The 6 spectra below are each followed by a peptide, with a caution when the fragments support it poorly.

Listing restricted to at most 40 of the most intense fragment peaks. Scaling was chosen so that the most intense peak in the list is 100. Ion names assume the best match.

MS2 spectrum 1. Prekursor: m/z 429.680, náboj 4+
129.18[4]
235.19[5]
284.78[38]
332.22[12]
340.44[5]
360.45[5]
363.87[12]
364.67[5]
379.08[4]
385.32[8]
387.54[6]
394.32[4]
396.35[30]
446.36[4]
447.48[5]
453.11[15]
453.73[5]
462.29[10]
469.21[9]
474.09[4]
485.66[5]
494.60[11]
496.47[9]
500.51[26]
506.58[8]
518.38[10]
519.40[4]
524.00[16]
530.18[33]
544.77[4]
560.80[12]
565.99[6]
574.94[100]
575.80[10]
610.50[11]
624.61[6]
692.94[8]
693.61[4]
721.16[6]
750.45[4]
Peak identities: [(129.18, "y1-H2O"), (235.19, "y4^2+"), (284.78, "y5^2+"), (332.22, "y3"), (446.36, "y8^2+"), (469.21, "y4"), (574.94, "b9^2+"), (692.94, "b11^2+")]
Best candidate: FNWYVDGVEVHNAK with a calcium ion in place of two protons (+37.947 Da); the site is not settled
Confidence: tentative, 40%

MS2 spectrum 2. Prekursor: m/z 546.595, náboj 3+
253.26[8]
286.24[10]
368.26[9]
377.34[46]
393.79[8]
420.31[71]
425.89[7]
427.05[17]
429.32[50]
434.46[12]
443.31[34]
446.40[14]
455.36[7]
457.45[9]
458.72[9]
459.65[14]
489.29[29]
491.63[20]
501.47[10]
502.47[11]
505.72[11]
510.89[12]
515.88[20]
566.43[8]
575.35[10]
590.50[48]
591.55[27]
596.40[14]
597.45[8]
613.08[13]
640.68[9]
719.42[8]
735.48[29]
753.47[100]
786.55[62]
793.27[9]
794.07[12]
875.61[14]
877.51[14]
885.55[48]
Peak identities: [(377.34, "y6^2+"), (393.79, "b7^2+"), (427.05, "y7^2+"), (434.46, "b8-H2O^2+"), (443.31, "b8^2+"), (455.36, "y8^2+"), (489.29, "y4"), (515.88, "b9-H2O^2+"), (566.43, "b10-H2O^2+"), (575.35, "b10^2+"), (590.50, "y5"), (596.40, "b5-H2O"), (735.48, "y6-H2O"), (753.47, "y6"), (786.55, "b7"), (885.55, "b8")]
Best candidate: [Carbamidomethyl]-LRTEGDGVYTLNDK
Confidence: doubtful, 20%
Could also be: LRTE[Carbamidomethyl]GDGVYTLNDK - doubtful, 10%; LRTEGD[Carbamidomethyl]GVYTLNDK - doubtful, 5%

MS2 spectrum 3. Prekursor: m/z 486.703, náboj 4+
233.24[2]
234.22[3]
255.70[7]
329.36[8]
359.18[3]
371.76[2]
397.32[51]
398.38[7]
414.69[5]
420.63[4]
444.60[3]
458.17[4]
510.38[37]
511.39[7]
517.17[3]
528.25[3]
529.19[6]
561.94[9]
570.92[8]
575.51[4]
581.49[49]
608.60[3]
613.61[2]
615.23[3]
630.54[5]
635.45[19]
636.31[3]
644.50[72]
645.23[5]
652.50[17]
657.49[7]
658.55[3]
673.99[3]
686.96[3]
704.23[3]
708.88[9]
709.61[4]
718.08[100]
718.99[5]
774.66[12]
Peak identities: [(234.22, "y2"), (329.36, "y5^2+"), (397.32, "y3 or b4"), (510.38, "y4"), (511.39, "y4 13C"), (528.25, "b5"), (561.94, "b11-H2O^2+"), (570.92, "b11^2+"), (635.45, "b12-H2O^2+"), (644.50, "b12^2+"), (652.50, "y11^2+"), (657.49, "y5"), (658.55, "y5 13C"), (708.88, "y12^2+ or b13-H2O^2+"), (718.08, "b13^2+"), (774.66, "y13^2+ or b14^2+")]
Best candidate: TTPPMLDSDGSFFLYSK, carrying a calcium ion in place of two protons (+37.947 Da) at an undetermined site
Confidence: tentative, 40%

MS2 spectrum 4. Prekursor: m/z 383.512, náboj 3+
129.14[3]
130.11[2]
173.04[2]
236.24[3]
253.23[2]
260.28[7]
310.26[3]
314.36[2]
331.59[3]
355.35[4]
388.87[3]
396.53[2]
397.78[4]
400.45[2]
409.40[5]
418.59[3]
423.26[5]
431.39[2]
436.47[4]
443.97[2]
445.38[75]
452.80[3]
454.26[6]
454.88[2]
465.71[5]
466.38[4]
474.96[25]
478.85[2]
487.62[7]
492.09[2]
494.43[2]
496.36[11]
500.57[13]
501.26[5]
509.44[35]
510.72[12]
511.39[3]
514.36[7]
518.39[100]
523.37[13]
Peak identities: -
Best candidate: none found

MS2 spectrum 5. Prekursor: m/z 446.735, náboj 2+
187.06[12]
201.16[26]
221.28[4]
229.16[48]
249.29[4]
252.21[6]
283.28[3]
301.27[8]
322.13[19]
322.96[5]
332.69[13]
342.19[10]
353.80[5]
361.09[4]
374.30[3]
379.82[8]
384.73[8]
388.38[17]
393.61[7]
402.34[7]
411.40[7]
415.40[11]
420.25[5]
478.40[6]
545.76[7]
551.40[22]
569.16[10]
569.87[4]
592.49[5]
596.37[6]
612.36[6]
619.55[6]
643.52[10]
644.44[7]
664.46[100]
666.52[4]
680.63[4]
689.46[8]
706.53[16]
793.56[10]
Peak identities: [(187.06, "y2"), (201.16, "a2"), (229.16, "b2"), (283.28, "y3-H2O"), (301.27, "y3"), (332.69, "y6^2+"), (342.19, "b3"), (388.38, "y7-H2O^2+"), (420.25, "y4-H2O"), (551.40, "y5"), (592.49, "b5"), (664.46, "y6"), (689.46, "b6-NH3"), (706.53, "b6"), (793.56, "y7")]
Best candidate: VELLHNPA
Confidence: confident, 99%

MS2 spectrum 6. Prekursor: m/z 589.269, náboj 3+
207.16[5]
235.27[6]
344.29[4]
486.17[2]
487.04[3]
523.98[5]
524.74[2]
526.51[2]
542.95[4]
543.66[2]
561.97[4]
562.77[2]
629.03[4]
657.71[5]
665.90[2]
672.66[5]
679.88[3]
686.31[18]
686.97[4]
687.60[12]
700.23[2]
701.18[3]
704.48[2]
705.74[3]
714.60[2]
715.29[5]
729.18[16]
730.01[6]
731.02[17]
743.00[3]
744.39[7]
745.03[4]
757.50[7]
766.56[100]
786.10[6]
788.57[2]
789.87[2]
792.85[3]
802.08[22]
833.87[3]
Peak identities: -
Best candidate: no confident match

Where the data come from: organism=Homo sapiens. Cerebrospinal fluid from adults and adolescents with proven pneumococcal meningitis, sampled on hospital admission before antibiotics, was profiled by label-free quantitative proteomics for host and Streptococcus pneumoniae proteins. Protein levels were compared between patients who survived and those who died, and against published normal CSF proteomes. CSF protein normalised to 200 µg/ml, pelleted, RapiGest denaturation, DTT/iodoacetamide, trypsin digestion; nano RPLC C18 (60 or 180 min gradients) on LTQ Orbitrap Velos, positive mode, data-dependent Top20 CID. Protease for the digest: trypsin. Fragmentation: CID. MS2 resolution: low (0.5 m/z tolerance).